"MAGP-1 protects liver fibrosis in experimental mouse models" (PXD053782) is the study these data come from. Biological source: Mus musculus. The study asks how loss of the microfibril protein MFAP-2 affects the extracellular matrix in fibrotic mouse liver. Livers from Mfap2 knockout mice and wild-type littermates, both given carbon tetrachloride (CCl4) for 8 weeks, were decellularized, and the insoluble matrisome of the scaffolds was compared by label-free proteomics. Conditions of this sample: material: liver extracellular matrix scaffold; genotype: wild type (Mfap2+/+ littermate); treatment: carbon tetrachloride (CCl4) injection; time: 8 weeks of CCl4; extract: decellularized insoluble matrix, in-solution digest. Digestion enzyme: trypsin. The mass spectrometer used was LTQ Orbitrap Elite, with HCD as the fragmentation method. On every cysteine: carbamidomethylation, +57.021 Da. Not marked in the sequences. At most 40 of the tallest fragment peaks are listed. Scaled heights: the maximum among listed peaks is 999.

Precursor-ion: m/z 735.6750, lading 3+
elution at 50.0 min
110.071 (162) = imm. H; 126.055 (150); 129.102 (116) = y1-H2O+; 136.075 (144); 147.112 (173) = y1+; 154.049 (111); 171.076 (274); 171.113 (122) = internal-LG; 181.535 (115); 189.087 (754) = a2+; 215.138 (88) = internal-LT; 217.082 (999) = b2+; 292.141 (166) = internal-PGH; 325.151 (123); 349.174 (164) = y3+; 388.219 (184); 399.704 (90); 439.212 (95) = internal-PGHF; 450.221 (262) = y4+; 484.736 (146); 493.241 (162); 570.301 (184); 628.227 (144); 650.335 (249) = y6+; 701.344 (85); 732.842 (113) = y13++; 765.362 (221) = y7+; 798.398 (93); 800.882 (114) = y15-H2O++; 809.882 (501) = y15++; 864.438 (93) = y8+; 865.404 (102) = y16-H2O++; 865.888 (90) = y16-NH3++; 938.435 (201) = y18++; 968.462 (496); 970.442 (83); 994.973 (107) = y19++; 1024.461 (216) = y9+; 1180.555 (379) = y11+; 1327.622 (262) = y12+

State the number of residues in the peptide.
It has 21 residues.

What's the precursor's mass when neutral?
First m/z − 1.00728, then × 3: 2204.003 Da.

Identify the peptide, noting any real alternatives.
SELGAEPGHFGVCVDSLTSDK, 0.99

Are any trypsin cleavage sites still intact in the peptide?
Missed cleavages: none.